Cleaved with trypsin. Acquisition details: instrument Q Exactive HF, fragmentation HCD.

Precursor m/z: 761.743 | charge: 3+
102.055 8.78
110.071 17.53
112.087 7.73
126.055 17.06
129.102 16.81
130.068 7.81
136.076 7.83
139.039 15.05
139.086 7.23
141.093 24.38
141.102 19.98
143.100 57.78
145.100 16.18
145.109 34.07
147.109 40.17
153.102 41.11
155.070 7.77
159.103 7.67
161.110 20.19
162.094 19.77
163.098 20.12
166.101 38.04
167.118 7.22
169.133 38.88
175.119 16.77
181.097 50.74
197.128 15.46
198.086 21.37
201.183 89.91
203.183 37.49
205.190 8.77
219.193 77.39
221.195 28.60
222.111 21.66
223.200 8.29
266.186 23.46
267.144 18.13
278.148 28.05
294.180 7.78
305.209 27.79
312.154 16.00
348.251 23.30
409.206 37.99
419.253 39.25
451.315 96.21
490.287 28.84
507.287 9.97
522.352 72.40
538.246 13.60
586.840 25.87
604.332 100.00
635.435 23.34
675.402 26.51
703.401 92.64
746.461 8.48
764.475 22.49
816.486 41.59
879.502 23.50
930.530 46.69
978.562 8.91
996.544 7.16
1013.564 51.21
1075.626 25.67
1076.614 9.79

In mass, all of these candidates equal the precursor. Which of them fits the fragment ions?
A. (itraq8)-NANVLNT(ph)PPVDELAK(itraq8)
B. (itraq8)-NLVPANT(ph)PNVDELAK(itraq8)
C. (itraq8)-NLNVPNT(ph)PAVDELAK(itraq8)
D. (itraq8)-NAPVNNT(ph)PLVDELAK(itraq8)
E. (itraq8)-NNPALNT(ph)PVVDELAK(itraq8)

A.

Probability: 99%
Fragment matches: 102.055 (imm. E); 294.180 (internal-PPV); 305.209 (cleaved tag); 312.154 (internal-PVD); 409.206 (internal-PPVD); 419.253 (b1); 451.315 (y1); 490.287 (b2); 522.352 (y2); 538.246 (internal-PPVDE); 586.840 (y8++); 604.332 (b3); 635.435 (y3); 675.402 (a4); 703.401 (b4); 746.461 (y4-H2O); 764.475 (y4); 816.486 (b5); 879.502 (y5); 930.530 (b6); 978.562 (y6); 1013.564 (b7-H3PO4); 1075.626 (y7)